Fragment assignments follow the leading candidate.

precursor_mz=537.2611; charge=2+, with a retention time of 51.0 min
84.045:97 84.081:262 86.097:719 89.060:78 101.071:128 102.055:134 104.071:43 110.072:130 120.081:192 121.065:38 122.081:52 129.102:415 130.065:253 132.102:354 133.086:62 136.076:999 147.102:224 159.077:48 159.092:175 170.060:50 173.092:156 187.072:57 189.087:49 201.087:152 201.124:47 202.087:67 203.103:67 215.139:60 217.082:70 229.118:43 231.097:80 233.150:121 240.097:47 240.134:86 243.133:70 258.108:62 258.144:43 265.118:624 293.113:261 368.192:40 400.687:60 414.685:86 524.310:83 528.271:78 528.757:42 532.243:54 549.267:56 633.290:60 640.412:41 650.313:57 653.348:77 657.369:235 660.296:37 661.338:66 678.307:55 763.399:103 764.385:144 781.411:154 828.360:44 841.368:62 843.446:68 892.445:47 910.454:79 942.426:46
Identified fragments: 132.102 = y1+; 233.150 = y2+; 524.310 = y4+; 653.348 = y5+; 781.411 = y6+; 910.454 = y7+; 293.113 = b2+; 678.307 = b5+; 841.368 = b6+; 942.426 = b7+; 215.139 = y2-H2O+; 763.399 = y6-H2O+; 764.385 = y6-NH3+; 892.445 = y7-H2O+; 660.296 = b5-H2O+; 265.118 = a2+; 650.313 = a5+; 528.757 = precursor-NH3++; 240.097 = int. EQ-H2O; 240.134 = int. EK-H2O; 258.108 = int. EQ; 258.144 = int. EK; 549.267 = int. QEKY; 84.045 = immonium E-H2O; 84.081 = immonium K-NH3; 86.097 = immonium L/I; 101.071 = immonium Q; 102.055 = immonium E; 136.076 = immonium Y
Sequences that fit:
#1 YEQEKYTL (0.99)
Chemical formula: C49H72N10O17
Calculated mass: 1072.5077 Da
Precursor mass error: -0.0 ppm
Backbone bonds with an ion: 7 of 7
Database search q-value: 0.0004
Protein's organism: Homo sapiens
Precursor neutral mass: 1072.508 Da
Stretches of unproven order: none

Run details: The sample was sourced from Homo sapiens. Sample details: strain: HMy2.C1R transfected with HLA-B*40:02; material: B lymphoblastoid cells; extract: HLA class I-bound peptides (W6/32 immunoaffinity, acid elution). These are peptides measured without any protease digest. Instrument: Q Exactive; fragmentation: HCD.